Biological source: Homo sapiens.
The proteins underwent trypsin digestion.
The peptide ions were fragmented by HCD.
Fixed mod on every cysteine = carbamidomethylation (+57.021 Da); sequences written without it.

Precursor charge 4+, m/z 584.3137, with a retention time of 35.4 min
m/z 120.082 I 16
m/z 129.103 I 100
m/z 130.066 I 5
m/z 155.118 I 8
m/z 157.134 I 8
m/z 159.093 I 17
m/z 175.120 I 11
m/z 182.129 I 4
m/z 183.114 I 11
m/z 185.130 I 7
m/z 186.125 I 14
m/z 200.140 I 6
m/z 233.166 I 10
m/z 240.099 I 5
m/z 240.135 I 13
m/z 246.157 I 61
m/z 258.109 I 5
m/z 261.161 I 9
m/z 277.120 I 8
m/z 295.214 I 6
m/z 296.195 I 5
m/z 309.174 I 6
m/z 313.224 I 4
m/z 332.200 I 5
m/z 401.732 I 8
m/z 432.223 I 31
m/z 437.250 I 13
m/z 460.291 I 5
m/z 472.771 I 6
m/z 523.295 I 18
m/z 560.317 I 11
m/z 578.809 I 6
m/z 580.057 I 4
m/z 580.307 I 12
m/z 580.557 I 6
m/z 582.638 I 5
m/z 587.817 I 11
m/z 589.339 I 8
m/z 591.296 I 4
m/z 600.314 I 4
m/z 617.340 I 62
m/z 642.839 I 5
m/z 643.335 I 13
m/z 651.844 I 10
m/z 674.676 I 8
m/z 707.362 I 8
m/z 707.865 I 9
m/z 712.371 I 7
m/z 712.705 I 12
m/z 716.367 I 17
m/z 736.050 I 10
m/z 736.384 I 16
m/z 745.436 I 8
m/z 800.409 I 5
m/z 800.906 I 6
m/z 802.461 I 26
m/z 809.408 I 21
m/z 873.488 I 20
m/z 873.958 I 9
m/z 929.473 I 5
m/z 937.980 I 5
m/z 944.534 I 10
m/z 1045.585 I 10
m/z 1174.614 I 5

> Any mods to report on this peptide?
No modifications to list.

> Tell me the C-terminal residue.
Arginine (R)

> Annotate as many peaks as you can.
y_1 +R 175.120
y_2 +A 246.157
y_4 +GE 432.223
y_5 +K 560.317
y_6 +G 617.340
y_6^2 309.174
y_7 +K 745.436
y_8 +G 802.461
y_8^2 401.732
y_9 +A 873.488
y_9^2 437.250
y_10 +A 944.534
y_10^2 472.771
y_11 +T 1045.585
y_11^2 523.295
y_12 +E 1174.614
y_12^2 587.817
y_13^2 +Q 651.844
y_14^2 +E 716.367
y_15^2 +W 809.408
y_16^3 +K 582.638
y_17^2 +E 937.980
y_18^3 +F 674.676
y_19^3 +L 712.371
y_20^3 +A 736.050
b_2 +KA 200.140
b_3 +L 313.224
b_4 +F 460.291
b_5 +E 589.339
y_6-17 600.314
y_12-18^2 578.809
y_13-18^2 642.839
y_13-17^2 643.335
y_14-18^2 707.362
y_15-18^2 800.409
y_17-17^2 929.473
b_2-18 182.129
b_2-17 183.114
b_3-18 295.214
b_3-17 296.195
p-17^4 580.057
internal-AL-28 157.134
internal-AL 185.130
internal-GK 186.125
internal-LF-28 233.166
internal-EQ-18 240.099
internal-EQ 258.109
internal-LF 261.161
internal-FE 277.120
internal-ALF 332.200
internal-FEKW 591.296
imm(F) 120.082
imm(W) 159.093
p-17^4+i 580.307
p-17^4+2i 580.557
y_14-18^2+i 707.865
y_19^3+i 712.705
y_20^3+i 736.384
y_15-18^2+i 800.906

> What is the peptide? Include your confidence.
KALFEKWEQETAAGKGKGEAR [0.99]

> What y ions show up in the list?
y1, y2, y4, y5, y6, y7, y8, y9, y10, y11, y12, y13, y14, y15, y16, y17, y18, y19 and y20.

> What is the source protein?
Smoothelin-like protein 2 (SMTNL2, Q2TAL5), residues 316 to 336.

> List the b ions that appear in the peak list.
b2, b3, b4 and b5.